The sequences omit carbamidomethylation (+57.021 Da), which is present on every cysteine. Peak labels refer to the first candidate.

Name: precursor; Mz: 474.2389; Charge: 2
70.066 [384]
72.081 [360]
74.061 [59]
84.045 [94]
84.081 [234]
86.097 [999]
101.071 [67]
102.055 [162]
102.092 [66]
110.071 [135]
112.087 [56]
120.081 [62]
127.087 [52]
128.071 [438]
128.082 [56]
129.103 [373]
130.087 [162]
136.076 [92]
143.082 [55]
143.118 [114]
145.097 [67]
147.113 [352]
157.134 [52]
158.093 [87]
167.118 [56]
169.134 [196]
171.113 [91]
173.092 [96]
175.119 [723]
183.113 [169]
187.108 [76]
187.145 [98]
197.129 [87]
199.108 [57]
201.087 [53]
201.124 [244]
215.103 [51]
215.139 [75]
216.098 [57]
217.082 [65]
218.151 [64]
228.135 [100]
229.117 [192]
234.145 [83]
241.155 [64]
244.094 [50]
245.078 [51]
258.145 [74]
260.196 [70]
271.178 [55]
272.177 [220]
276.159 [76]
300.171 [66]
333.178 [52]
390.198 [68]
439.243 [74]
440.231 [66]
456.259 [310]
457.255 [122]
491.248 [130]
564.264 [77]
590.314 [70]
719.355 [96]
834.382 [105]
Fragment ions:
147.113	y1
390.198	y3
491.248	y4
590.314	y5
719.355	y6
834.382	y7
229.117	b2
129.103	y1-H2O
130.087	y1-NH3
258.145	y2-H2O
201.124	a2
72.081	imm V
74.061	imm T
84.045	imm E-H2O
84.081	imm K-NH3
86.097	imm L/I
102.055	imm E
Match: LDEVTNEK (very high)
Error: +2.6 ppm
Matched intensity: 41%
Bond coverage: 6 of 7
Species: Caenorhabditis elegans
Observed mass: 946.463 Da
Stretches of unproven order: N6-E7

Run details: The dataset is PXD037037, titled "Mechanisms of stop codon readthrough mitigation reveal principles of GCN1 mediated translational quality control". Organisms in this study: Caenorhabditis elegans and Homo sapiens. Digestion enzyme: trypsin. Instrument used: Q Exactive HF. Fragmentation used: HCD.